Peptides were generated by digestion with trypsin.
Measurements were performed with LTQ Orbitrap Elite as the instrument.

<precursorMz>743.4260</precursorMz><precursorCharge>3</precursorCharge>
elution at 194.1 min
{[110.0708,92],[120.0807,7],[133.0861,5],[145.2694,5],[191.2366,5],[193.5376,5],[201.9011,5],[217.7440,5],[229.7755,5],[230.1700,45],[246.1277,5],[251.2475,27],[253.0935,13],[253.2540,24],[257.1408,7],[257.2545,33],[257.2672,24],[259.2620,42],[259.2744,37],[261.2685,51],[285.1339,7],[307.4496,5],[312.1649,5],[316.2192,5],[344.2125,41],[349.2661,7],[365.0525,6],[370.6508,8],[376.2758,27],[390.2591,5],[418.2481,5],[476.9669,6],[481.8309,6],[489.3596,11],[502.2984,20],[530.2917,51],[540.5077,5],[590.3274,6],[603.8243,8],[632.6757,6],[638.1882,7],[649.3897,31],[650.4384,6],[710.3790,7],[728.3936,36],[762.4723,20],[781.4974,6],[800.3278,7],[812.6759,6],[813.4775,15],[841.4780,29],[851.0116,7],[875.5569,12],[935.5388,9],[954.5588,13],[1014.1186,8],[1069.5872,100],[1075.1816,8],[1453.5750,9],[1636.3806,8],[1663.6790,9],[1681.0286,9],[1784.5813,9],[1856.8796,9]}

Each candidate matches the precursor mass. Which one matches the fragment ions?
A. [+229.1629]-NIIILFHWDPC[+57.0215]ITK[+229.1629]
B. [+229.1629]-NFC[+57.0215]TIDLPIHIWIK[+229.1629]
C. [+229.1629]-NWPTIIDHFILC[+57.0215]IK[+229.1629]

C, sequence [+229.1629]-NWPTIIDHFILC[+57.0215]IK[+229.1629]. Matched b and y ions: 2 for A, 3 for B and 12 for C.

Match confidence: 99%
Assigned peaks: y(1) +K[+229.1629] = 376.2758 | y(2) +I = 489.3596 | y(3) +C[+57.0215] = 649.3897 | y(4) +L = 762.4723 | y(5) +I = 875.5569 | b(1) +[+229.1629]-N = 344.2125 | b(2) +W = 530.2917 | b(4) +PT = 728.3936 | b(5) +I = 841.4780 | b(6) +I = 954.5588 | b(7) +D = 1069.5872 | b(8)^2 +H = 603.8243 | b(4)-H2O = 710.3790 | a(1) = 316.2192 | a(2) = 502.2984 | a(5) = 813.4775 | internal DH = 253.0935 | internal HF-CO = 257.1408 | internal HF = 285.1339 | immonium H = 110.0708 | immonium F = 120.0807 | tag ion = 230.1700